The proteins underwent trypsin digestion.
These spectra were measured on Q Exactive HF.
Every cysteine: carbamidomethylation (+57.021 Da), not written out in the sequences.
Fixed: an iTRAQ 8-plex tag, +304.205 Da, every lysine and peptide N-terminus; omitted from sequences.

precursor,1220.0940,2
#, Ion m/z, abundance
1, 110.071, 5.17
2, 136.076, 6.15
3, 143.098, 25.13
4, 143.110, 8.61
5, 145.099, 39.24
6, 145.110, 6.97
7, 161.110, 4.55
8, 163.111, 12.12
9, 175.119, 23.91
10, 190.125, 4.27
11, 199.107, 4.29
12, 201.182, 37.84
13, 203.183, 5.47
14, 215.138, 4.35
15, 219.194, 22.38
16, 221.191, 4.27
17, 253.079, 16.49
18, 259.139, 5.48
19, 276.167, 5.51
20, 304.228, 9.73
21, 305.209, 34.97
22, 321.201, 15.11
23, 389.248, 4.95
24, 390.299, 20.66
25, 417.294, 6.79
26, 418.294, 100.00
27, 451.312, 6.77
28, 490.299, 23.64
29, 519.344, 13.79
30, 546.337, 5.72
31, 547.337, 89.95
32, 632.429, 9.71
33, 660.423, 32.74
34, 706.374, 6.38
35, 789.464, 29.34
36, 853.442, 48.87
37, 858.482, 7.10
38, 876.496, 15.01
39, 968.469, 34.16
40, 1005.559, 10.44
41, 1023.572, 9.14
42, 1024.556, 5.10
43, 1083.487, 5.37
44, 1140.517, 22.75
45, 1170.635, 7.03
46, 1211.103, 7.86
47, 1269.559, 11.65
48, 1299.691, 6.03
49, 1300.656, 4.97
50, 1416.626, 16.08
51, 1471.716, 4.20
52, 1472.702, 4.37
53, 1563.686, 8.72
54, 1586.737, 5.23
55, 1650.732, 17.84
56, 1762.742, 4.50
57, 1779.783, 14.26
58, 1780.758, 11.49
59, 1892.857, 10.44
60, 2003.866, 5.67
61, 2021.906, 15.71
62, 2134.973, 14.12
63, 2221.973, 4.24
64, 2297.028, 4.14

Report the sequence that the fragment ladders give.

Precursor record: m/z 1220.0940 | charge 2+ | neutral mass 2438.173 Da.

In the y series, reading runs from the C-terminus and begins at water plus a proton (19.018):
y1 175.119: +156.101 = R
y2 276.167: +101.048 = T
y3 389.248: +113.081 = L/I
y4 490.299: +101.051 = T
y6 706.374: +216.075 = a gap, perhaps D + T, or E + S
y7 853.442: +147.068 = F
y8 968.469: +115.027 = D
y9 1083.487: +115.018 = D
y10 1140.517: +57.030 = G
y11 1269.559: +129.042 = E
y12 1416.626: +147.067 = F
y13 1563.686: +147.060 = F
y14 1650.732: +87.046 = S
y15 1779.783: +129.051 = E
y16 1892.857: +113.074 = L/I
y17 2021.906: +129.049 = E
Remainder from the last y ion to MH+: 417.27 = L/I with the terminal +304.21

b series, read from the N-terminus, beginning at a proton (1.007):
b1 418.294: +417.287 = L/I with the terminal +304.21
b2 547.337: +129.043 = E
b3 660.423: +113.086 = L/I
b4 789.464: +129.041 = E
b5 876.496: +87.032 = S
b6 1023.572: +147.076 = F
b7 1170.635: +147.063 = F
b8 1299.691: +129.056 = E

These singly charged ions give only part of the sequence: LELESFFEGDDF<gap 216.075>TLTR. L is written for L/I.

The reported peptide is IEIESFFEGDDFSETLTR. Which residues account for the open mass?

The gap of 216.075 is SE, calculated 216.075.
Peptide mass: 2438.180 Da (calculated).

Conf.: 0.99
Marked peaks: {"b1": 418.29, "b2": 547.34, "y7": 853.44, "y8": 968.47, "b3": 660.42, "b4": 789.46, "y1": 175.12, "y4": 490.30, "y10": 1140.52, "a1": 390.30, "y14": 1650.73, "y12": 1416.63, "y17": 2021.91, "b5": 876.50, "y15": 1779.78, "a2": 519.34, "y11": 1269.56, "b6-H2O": 1005.56, "y16": 1892.86, "a3": 632.43, "b6": 1023.57, "y13": 1563.69, "parent-H2O^2+": 1211.10, "b5-H2O": 858.48, "b7": 1170.64, "y6": 706.37, "b8": 1299.69, "y17-H2O": 2003.87, "y2": 276.17, "y2-NH3": 259.14, "y9": 1083.49, "b11": 1586.74, "y3": 389.25, "y15-NH3": 1762.74, "internal-TL": 215.14, "b10": 1471.72}